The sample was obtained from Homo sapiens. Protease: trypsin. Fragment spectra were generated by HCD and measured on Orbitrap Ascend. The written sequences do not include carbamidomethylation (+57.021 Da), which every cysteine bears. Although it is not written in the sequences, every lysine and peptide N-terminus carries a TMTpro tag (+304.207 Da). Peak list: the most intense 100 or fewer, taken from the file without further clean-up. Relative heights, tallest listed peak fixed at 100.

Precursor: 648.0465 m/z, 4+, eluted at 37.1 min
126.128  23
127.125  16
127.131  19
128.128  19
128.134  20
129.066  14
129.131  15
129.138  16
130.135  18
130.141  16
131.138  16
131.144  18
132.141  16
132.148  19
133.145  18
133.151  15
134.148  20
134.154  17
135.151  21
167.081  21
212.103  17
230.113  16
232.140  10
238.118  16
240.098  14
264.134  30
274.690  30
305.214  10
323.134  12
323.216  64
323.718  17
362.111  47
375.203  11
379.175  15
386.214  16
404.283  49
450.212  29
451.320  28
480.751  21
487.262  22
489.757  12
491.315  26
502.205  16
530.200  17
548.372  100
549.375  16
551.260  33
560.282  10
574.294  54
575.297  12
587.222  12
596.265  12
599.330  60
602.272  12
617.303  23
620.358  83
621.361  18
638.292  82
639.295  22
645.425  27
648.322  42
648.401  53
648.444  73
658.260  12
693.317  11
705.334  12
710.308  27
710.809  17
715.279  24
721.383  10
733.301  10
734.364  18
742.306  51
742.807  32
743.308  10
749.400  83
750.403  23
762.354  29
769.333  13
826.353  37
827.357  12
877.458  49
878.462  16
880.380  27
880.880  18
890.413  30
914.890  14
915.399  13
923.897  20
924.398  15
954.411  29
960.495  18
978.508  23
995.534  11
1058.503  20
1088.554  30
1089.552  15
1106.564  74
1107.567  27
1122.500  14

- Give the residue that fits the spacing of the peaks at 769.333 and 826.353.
  For a gap of 57.020, the match is glycine (G), with residue mass 57.021.

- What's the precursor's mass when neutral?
  It comes to 2588.157 Da, via (m/z − 1.00728) × 4.

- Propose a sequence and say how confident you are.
  VSEEQTQPPS[+79.9663]PAGAGMSTAM[+15.9949]GR [99%]

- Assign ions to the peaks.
  * 126.128 = reporter
* 127.125 = reporter
* 127.131 = reporter
* 128.128 = reporter
* 128.134 = reporter
* 129.066 = internal-AG
* 129.131 = reporter
* 129.138 = reporter
* 130.135 = reporter
* 130.141 = reporter
* 131.138 = reporter
* 131.144 = reporter
* 132.141 = reporter
* 132.148 = reporter
* 133.145 = reporter
* 133.151 = reporter
* 134.148 = reporter
* 134.154 = reporter
* 135.151 = reporter
* 212.103 = internal-QT-H2O
* 230.113 = internal-QT
* 232.140 = y2
* 305.214 = intact tag
* 362.111 = internal-PPS[+79.9663]
* 379.175 = y3
* 386.214 = y4-CH4SO
* 404.283 = b1
* 450.212 = y4
* 487.262 = y5-CH4SO
* 491.315 = b2
* 530.200 = internal-PPS[+79.9663]PA
* 551.260 = y5
* 574.294 = y6-CH4SO
* 575.297 = y6-CH4SO iso1
* 587.222 = internal-PPS[+79.9663]PAG
* 596.265 = y13-H3PO4^2
* 620.358 = b3
* 621.361 = b3 iso1
* 638.292 = y6
* 639.295 = y6 iso1
* 693.317 = y15-H3PO4^2
* 705.334 = y7-CH4SO
* 710.308 = y15-CH4SO^2
* 710.809 = y15-CH4SO^2 iso1
* 733.301 = y15-H2O^2
* 742.306 = y15^2
* 742.807 = y15^2 iso1
* 743.308 = y15^2 iso2
* 749.400 = b4
* 750.403 = b4 iso1
* 762.354 = y8-CH4SO
* 769.333 = y7
* 826.353 = y8
* 827.357 = y8 iso1
* 877.458 = b5
* 878.462 = b5 iso1
* 890.413 = y10-CH4SO
* 954.411 = y10
* 960.495 = b6-H2O
* 978.508 = b6
* 1058.503 = y12-CH4SO
* 1088.554 = b7-H2O
* 1089.552 = b7-H2O iso1
* 1106.564 = b7
* 1107.567 = b7 iso1
* 1122.500 = y12

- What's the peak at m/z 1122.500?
  The peak at m/z 1122.500 is the ion y12, which here means the last 12 residues (PAGAGMSTAMGR), charge 1+.

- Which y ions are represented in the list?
  y2, y3, y4, y5, y6, y7, y8, y10, y12 and y15.

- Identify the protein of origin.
  Gamma-interferon-inducible protein 16 (IFI16, Q16666), residues 144 to 165.